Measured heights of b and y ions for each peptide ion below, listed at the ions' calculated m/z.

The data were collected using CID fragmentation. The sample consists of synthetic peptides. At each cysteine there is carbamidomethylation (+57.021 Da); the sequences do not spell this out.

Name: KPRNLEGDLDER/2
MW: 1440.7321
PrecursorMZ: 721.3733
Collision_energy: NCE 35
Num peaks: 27
226.155 1 b2
304.162 83 y2
382.256 1 b3
398.227 1 b7 2+
417.185 1 y7 2+
419.188 1 y3
455.741 1 b8 2+
496.299 1 b4
512.283 1 b9 2+
530.749 1 y9 2+
532.273 29 y4
569.796 1 b10 2+
608.799 19 y10 2+
609.383 1 b5
634.318 2 b11 2+
657.326 5 y11 2+
704.321 23 y6
738.426 10 b6
795.447 1 b7
833.364 1 y7
910.474 45 b8
946.448 2 y8
1023.558 2 b9
1060.491 6 y9
1138.585 100 b10
1267.628 8 b11
1313.644 1 y11

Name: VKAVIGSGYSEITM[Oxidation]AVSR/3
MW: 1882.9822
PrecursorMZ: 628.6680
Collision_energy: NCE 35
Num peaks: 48
181.113 1 y3 2+
228.171 4 b2
256.184 1 b5 2+
262.151 23 y2
290.150 3 y5 2+
299.208 5 b3
328.211 1 b7 2+
340.673 15 y6 2+
361.219 18 y3
397.215 12 y7 2+
398.276 6 b4
432.257 32 y4
438.253 1 b9 2+
461.737 2 y8 2+
481.769 2 b10 2+
505.253 9 y9 2+
511.360 17 b5
546.290 20 b11 2+
568.382 4 b6
579.292 39 y5
586.784 5 y10 2+
602.832 28 b12 2+
615.295 4 y11 2+
653.356 10 b13 2+
655.414 5 b7
658.811 3 y12 2+
680.340 100 y6
687.322 24 y13 2+
712.435 7 b8
726.874 8 b14 2+
743.864 22 y14 2+
762.392 28 b15 2+
793.398 36 y15 2+
793.424 36 y7
811.927 45 b16 2+
828.917 11 y16 2+
855.443 16 b17 2+
875.499 11 b9
892.964 2 y17 2+
922.466 8 y8
962.531 5 b10
1009.498 7 y9
1091.573 20 b11
1204.657 10 b12
1229.583 1 y11
1305.705 1 b13
1373.637 1 y13
1523.777 1 b15

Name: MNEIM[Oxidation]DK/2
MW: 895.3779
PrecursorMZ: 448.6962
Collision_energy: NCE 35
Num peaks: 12
147.113 8 y1
246.091 43 b2
262.140 15 y2
326.155 5 y5 2+
375.133 34 b3
409.175 38 y3
488.217 10 b4
522.259 52 y4
635.253 8 b5
651.302 100 y5
750.280 9 b6
765.345 85 y6

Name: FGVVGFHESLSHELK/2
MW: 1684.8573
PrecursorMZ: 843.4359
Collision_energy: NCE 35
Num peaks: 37
260.197 1 y2
304.166 1 b3
389.239 1 y3
403.234 1 b4
407.227 2 y7 2+
437.216 1 b8 2+
460.255 2 b5
480.732 2 b9 2+
526.298 3 y4
537.274 6 b10 2+
540.278 3 y9 2+
607.324 2 b6
613.330 3 y5
613.812 3 y10 2+
642.323 5 y11 2+
649.320 4 b12 2+
691.857 11 y12 2+
713.841 12 b13 2+
726.414 18 y6
741.391 5 y13 2+
744.383 4 b7
770.383 15 b14 2+
813.446 14 y7
873.425 3 b8
942.489 7 y8
960.457 100 b9
1073.542 3 b10
1079.548 7 y9
1160.573 2 b11
1226.616 3 y10
1283.638 6 y11
1297.632 2 b12
1382.706 1 y12
1426.675 3 b13
1481.775 1 y13
1538.796 1 y14
1539.759 3 b14

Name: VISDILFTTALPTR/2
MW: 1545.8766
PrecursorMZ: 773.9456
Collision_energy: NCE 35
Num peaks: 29
276.167 1 y2
300.192 1 b3
373.219 100 y3
380.222 1 y7 2+
415.219 6 b4
453.756 1 y8 2+
486.303 92 y4
510.298 3 y9 2+
528.303 14 b5
557.341 30 y5
624.353 2 y11 2+
641.387 17 b6
658.388 26 y6
667.869 2 y12 2+
724.411 2 y13 2+
759.436 27 y7
788.455 8 b7
889.503 10 b8
906.504 44 y8
990.551 8 b9
1019.588 29 y9
1061.588 47 b10
1132.672 4 y10
1174.672 90 b11
1247.699 1 y11
1271.725 1 b12
1334.731 7 y12
1372.772 1 b13
1447.816 1 y13

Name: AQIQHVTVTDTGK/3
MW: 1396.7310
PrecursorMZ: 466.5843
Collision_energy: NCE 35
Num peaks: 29
147.113 1 y1
200.103 11 b2
204.134 1 y2
261.132 1 y5 2+
289.656 1 b5 2+
305.182 4 y3
310.666 1 y6 2+
313.187 2 b3
339.190 2 b6 2+
361.190 1 y7 2+
389.714 4 b7 2+
410.724 1 y8 2+
420.209 1 y4
439.248 2 b8 2+
441.246 1 b4
479.254 7 y9 2+
489.772 1 b9 2+
521.257 6 y5
543.283 11 y10 2+
578.305 2 b5
599.825 100 y11 2+
620.325 6 y6
663.854 2 y12 2+
677.373 1 b6
721.373 7 y7
778.421 1 b7
820.441 1 y8
877.489 1 b8
957.500 1 y9

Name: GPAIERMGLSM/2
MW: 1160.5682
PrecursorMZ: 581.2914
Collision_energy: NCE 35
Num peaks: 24
155.081 1 b2
226.119 20 b3
237.090 43 y2
339.203 15 b4
350.174 4 y3
378.197 1 b7 2+
407.196 5 y4
412.194 1 y7 2+
463.250 13 b9 2+
468.245 13 b5
468.736 13 y8 2+
504.254 2 y9 2+
506.766 57 b10 2+
538.236 15 y5
552.781 14 y10 2+
624.346 24 b6
694.337 30 y6
755.387 26 b7
812.408 20 b8
823.380 100 y7
925.492 91 b9
936.464 29 y8
1007.501 18 y9
1012.524 15 b10